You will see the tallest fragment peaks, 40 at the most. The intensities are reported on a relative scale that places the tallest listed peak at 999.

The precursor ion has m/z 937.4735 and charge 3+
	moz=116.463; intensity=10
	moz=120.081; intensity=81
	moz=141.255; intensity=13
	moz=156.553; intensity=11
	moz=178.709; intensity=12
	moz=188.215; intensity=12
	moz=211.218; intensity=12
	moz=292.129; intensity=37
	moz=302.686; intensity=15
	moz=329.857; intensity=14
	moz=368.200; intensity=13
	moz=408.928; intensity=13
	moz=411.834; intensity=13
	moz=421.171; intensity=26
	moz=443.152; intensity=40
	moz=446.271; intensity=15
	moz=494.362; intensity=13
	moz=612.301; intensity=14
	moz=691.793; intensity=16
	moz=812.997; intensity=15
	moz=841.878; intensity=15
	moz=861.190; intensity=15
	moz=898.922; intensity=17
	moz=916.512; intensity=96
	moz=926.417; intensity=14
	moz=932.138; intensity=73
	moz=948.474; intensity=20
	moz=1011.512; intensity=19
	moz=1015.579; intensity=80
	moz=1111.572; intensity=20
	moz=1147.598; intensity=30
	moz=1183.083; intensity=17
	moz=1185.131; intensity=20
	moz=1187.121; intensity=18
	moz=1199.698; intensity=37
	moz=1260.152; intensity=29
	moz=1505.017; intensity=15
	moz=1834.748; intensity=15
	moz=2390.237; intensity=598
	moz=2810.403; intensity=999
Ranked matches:
  SGFEPASLKEEVGEEAIVELVENGKK with a sodium ion in place of a proton (+21.982 Da); the site is not settled (prob. 40%)
Precursor neutral mass: 2809.399 Da
Fragment matches: 120.08: immonium F, 292.13: b3, 421.17: b4, 446.27: y4, 841.88: b16++, 916.51: y8, 1011.51: y18++, 1015.58: y9, 1111.57: y20++, 1183.08: b22++, 1187.12: y22-NH3++, 1199.70: y11, 1260.15: y23++, 2390.24: y22, 2810.40: precursor

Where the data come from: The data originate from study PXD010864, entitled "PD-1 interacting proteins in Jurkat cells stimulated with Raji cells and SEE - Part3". Taxon: Homo sapiens. Sample details: strain: Jurkat T cells with Raji B cells; material: cell lysate; extract: Strep-Tactin affinity purification of PD-1 complexes. Digestion was done with trypsin. Instrument used: Orbitrap Fusion Lumos. The software merged each recognised isotope cluster into one peak at charge 1.